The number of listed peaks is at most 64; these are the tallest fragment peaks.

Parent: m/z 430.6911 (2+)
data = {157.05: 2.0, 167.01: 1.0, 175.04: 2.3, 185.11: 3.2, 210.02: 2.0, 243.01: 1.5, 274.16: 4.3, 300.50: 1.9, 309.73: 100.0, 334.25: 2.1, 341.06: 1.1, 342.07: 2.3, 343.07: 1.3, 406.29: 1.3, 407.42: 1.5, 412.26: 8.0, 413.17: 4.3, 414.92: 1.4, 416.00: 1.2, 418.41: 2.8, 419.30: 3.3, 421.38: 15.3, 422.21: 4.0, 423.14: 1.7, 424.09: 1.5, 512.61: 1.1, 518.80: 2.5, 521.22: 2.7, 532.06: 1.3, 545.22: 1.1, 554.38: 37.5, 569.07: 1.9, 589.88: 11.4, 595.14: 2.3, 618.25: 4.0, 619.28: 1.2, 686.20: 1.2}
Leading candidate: [-17.0265]-QMPSC[+57.0215]VR
Probability: 0.90
Alternatives: n/a
Chemical formula: C34H57N11O11S2; Monoisotopic mass: 859.3680 Da; Intensity explained: 54%; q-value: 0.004; Protein match: Ribosomal protein L15 (CHLRE_02g091100v5, A0A2K3E189); Residues: 60-66; Protein's organism: Chlamydomonas reinhardtii; Precursor neutral mass: 859.368 Da
Peaks accounted for:
mz,ion
175.04,y1
274.16,y2
309.73,y5²⁺
421.38,prec-H2O²⁺
521.22,y4
618.25,y5
619.28,y5+i

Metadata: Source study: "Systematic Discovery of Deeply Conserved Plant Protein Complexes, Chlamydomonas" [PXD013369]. Sample from Chlamydomonas reinhardtii. Recorded for this sample: run type: fraction series; strain: UTEX 2337 (cell wall-less); material: whole cells; extract: nuclear extract (CelLytic PN kit); method: size exclusion fractionation (BioSep-SEC-s4000), Orbitrap Fusion; fraction: 14. Peptides were produced with trypsin as the protease. Low-resolution MS/MS; allow 0.5 m/z on fragment masses.